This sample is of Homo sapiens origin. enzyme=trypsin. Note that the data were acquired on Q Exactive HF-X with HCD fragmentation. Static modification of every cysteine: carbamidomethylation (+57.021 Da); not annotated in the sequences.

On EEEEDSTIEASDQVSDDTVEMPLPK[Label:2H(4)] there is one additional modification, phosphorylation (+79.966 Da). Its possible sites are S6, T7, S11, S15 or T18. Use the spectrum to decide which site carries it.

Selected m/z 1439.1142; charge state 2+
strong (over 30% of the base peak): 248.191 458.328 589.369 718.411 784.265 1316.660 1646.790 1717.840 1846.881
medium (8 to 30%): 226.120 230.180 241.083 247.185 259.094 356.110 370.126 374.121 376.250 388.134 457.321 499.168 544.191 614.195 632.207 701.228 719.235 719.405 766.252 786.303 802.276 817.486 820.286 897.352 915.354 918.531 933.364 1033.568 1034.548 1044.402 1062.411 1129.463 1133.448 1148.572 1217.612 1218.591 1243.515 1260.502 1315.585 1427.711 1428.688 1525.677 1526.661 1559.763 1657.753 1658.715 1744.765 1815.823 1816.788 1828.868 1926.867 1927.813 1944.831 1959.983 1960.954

The assignment to S15 agrees with y8+ at 918.531, y9+ at 1033.568 and y10+ at 1148.572, while the assignment to T18 does not. A fit to y11+ at 1315.585 and y14+ at 1657.753 is obtained with S15 and not with S11. It is S15, and not T7, that fits y11+ at 1315.585, y15+ at 1744.765 and y16+ at 1815.823. The modification resides on S15; written in full, EEEEDSTIEASDQVS[Phospho]DDTVEMPLPK[Label:2H(4)].

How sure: firm, 99%
Marked peaks: 458.328 is y4+ | 248.191 is y2+ | 1646.790 is y15-H3PO4+ | 589.369 is y5+ | 1717.840 is y16-H3PO4+ | 1846.881 is y17-H3PO4+ | 718.411 is y6+ | 1316.660 is y12-H3PO4+ | 614.195 is b5-H2O+ | 1315.585 is y11+ | 1744.765 is y15+ | 1217.612 is y11-H3PO4+ | 1559.763 is y14-H3PO4+ | 802.276 is b7-H2O+ | 915.354 is b8-H2O+ | 918.531 is y8+ | 259.094 is b2+ | 241.083 is b2-H2O+ | 1959.983 is y18-H3PO4+ | 374.121 is int EED | 1033.568 is y9+ | 370.126 is b3-H2O+ | 1926.867 is y17-H2O+ | 632.207 is b5+ | 817.486 is y7+ | 1815.823 is y16+ | 701.228 is b6-H2O+ | 933.364 is b8+ | 499.168 is b4-H2O+ | 230.180 is y2-H2O+ | 356.110 is int EED-H2O | 388.134 is b3+ | 1927.813 is y17-NH3+ | 1657.753 is y14+ | 1062.411 is b9+ | 1944.831 is y17+ | 1044.402 is b9-H2O+ | 1148.572 is y10+ | 820.286 is b7+ | 1525.677 is y13-NH3+ | 1133.448 is b10+ | 719.235 is b6+